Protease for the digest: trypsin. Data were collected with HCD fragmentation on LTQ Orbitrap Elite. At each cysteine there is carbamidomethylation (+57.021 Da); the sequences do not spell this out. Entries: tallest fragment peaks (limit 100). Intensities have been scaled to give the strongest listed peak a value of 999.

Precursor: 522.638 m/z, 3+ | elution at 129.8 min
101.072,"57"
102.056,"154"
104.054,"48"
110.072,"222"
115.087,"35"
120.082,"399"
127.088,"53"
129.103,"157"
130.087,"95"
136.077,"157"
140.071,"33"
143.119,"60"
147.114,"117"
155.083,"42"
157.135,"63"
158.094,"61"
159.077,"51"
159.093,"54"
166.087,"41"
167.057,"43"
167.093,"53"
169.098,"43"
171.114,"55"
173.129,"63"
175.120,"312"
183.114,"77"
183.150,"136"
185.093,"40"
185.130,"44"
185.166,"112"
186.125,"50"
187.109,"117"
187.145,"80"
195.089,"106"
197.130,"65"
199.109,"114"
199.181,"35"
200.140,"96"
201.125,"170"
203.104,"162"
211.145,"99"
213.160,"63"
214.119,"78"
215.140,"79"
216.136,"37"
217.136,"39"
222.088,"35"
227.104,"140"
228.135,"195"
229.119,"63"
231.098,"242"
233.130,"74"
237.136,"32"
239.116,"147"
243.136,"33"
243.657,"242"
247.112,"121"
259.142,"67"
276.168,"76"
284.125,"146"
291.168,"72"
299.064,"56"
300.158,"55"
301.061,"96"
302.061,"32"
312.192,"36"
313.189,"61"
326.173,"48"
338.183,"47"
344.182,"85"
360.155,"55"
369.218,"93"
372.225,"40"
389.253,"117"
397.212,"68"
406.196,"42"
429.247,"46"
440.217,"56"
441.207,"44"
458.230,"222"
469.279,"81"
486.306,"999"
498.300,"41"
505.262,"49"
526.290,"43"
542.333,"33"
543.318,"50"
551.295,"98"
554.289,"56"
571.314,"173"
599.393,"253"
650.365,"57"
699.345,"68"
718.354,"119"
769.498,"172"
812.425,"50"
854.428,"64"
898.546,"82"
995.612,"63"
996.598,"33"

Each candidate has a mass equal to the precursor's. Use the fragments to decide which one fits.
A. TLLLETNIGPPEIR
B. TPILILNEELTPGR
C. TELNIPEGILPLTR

Candidate C, TELNIPEGILPLTR.

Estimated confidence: very high, 99%
Fragment annotation: 102.056 imm. E | 158.094 y1-NH3+ | 175.120 y1+ | 186.125 y3-H2O++ | 203.104 a2+ | 231.098 b2+ | 243.657 y4++ | 259.142 y2-NH3+ | 276.168 y2+ | 284.125 int(PEG) | 300.158 int(EGI) | 312.192 int(PLT) | 326.173 b3-H2O+ | 344.182 b3+ | 372.225 y3-NH3+ | 389.253 y3+ | 397.212 int(IPEG) | 440.217 b4-H2O+ | 441.207 b4-NH3+ | 458.230 b4+ | 469.279 y4-NH3+ | 486.306 y4+ | 498.300 y9++ | 543.318 a5+ | 554.289 b5-NH3+ | 571.314 b5+ | 599.393 y5+ | 650.365 b6-H2O+ | 769.498 y7+ | 854.428 b8+ | 898.546 y8+